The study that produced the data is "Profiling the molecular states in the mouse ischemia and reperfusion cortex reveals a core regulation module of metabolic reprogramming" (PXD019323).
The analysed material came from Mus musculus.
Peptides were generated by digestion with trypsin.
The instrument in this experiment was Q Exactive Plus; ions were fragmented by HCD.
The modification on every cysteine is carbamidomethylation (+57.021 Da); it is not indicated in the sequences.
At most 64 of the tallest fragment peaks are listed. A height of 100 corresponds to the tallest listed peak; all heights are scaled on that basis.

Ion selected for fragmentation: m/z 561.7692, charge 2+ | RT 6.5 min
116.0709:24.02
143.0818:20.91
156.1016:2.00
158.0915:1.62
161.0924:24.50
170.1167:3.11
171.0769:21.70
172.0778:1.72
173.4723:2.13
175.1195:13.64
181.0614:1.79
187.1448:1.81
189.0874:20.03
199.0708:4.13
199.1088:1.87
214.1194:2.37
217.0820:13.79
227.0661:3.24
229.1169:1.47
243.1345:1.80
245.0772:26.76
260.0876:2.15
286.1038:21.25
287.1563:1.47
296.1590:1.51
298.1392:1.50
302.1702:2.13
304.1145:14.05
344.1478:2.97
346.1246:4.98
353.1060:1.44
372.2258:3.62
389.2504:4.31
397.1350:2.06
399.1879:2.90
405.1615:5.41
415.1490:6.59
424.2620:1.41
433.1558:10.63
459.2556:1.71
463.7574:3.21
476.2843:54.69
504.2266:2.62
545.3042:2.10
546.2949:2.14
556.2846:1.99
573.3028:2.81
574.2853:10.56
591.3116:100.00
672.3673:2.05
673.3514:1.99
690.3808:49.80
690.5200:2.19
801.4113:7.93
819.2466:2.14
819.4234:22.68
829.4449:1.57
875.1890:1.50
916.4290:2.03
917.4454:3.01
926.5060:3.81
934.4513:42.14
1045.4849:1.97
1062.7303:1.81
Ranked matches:
1. STDEVDSK[+86.0368]R (confidence 90%)
Mods: hydroxyisobutyrylation on K8
Elemental formula: C44H75N13O21
Theoretical neutral mass: 1121.5200 Da
Matched intensity: 83%
Bonds covered: 7 of 8
Protein match: Spectrin beta chain, non-erythrocytic 1 (Sptbn1, Q62261)
Position in protein: 1452-1460
Organism: Mus musculus
Stretches of unproven order: S1-T2
Fragment annotation: 158.09 = y1-NH3, 161.09 = a2, 171.08 = b2-H2O, 175.12 = y1, 189.09 = b2, 199.07 = internal TD-H2O, 217.08 = internal TD, 227.07 = internal DE-H2O, 229.12 = internal EV, 245.08 = internal DE, 286.10 = b3-H2O, 287.16 = y4-H2O++, 296.16 = y4++, 302.17 = internal SK[+86.0368], 304.11 = b3, 344.15 = internal DEV, 346.12 = internal TDE, 372.23 = y2-NH3, 389.25 = y2, 405.16 = a4, 415.15 = b4-H2O, 433.16 = b4, 459.26 = y3-NH3, 476.28 = y3, 573.30 = y4-H2O, 574.29 = y4-NH3, 591.31 = y4, 672.37 = y5-H2O, 673.35 = y5-NH3, 690.38 = y5, 801.41 = y6-H2O, 819.42 = y6, 934.45 = y7